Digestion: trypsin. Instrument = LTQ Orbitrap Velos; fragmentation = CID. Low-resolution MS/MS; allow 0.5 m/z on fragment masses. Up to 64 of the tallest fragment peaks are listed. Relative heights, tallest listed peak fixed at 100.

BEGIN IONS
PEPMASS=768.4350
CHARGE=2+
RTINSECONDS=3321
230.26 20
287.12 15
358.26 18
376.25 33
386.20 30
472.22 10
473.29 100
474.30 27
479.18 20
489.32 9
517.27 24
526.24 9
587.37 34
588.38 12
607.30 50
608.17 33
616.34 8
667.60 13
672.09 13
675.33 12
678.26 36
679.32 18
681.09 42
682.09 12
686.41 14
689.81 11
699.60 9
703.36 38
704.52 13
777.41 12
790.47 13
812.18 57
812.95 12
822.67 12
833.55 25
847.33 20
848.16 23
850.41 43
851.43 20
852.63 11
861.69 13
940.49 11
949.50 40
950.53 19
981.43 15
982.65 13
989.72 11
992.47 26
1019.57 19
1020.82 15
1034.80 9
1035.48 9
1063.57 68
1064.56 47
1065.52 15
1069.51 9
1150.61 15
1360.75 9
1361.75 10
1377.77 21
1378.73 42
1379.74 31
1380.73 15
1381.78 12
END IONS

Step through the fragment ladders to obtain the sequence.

The precursor, m/z 768.4350 with charge state 2+, has neutral mass 1534.855 Da.

y ladder (C-terminus first), start = water + proton (19.018):
y1 376.25: +357.23 = K(+229.16)
y2 473.29: +97.04 = P
y3 587.37: +114.08 = N
y4 686.41: +99.04 = V
y5 833.55: +147.14 = F
y 1019.57: +186.02 = a gap (could be W, or A + D, or E + G, or S + V, in either order)
y 1150.61: +131.04 = M
From the final y ion to the whole peptide (MH+): 385.25 = a gap (could be R, or G + V, after taking off the terminal +229.16, in either order)

The b series is read from the N-terminus and starts from a proton (1.007):
b1 287.12: +286.11 = G with the terminal +229.16
b2 386.20: +99.08 = V
b3 517.27: +131.07 = M
b 703.36: +186.09 = a gap (could be W, or A + D, or E + G, or S + V, in either order)
b 850.41: +147.05 = F
b 949.50: +99.09 = V
b 1063.57: +114.07 = N
From the end of the b ladder to the whole peptide (MH+, less water): 454.28 = a gap (could be K(+229.16) + P, in either order)

Putting the steps together: [TMT6plex]-GVM(186.09 Da)FVNPK[TMT6plex]. This is not a full sequence.

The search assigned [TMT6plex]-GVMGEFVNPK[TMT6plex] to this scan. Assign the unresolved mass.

GE accounts for the 186.09 gap (calc. 186.064).
The peptide's calculated mass is 1534.858 Da.

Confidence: almost certain
Ions assigned: 376.25 is y1 | 473.29 is y2 | 587.37 is y3 | 686.41 is y4 | 833.55 is y5 | 1019.57 is y7 | 1150.61 is y8 | 287.12 is b1 | 386.20 is b2 | 517.27 is b3 | 703.36 is b5 | 850.41 is b6 | 949.50 is b7 | 1063.57 is b8 | 489.32 is a3 | 675.33 is a5 | 358.26 is a2 or y1-H2O | 474.30 is y2 isotope | 588.38 is y3 isotope | 704.52 is b5 isotope | 851.43 is b6 isotope | 950.53 is b7 isotope | 1064.56 is b8 isotope